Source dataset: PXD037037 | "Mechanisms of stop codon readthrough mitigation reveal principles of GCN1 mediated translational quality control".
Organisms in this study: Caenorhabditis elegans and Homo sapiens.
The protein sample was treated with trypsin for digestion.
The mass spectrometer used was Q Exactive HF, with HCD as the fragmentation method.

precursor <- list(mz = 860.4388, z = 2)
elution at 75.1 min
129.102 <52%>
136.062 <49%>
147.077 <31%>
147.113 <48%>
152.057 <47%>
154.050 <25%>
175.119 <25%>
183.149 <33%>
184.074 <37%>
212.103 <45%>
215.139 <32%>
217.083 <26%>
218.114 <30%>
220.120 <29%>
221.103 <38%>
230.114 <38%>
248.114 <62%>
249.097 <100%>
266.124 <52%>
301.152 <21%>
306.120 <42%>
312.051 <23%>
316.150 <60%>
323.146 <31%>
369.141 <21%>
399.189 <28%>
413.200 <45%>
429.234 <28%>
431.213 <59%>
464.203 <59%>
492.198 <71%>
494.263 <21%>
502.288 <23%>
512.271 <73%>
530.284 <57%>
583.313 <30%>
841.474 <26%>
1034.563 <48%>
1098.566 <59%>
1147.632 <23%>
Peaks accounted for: 147.113 is y1; 583.313 is y5; 1098.566 is y10; 266.124 is b2; 323.146 is b3; 129.102 is y1-H2O; 429.234 is y4-NH3; 1034.563 is y10-CH4SO; 248.114 is b2-H2O; 249.097 is b2-NH3; 306.120 is b3-NH3; 492.198 is b4-NH3
Candidate: QHGWLPISAM(ox)HEVAK 0.90
Elemental formula: C77H118N22O21S
Precursor error: +3.9 ppm
Explained intensity: 38%
Backbone bonds with an ion: 5 of 14
Protein's organism: Caenorhabditis elegans
Neutral mass: 1718.863 Da
Stretches of unproven order: Q1-H2, W4-L5, P6-M10, H11-A14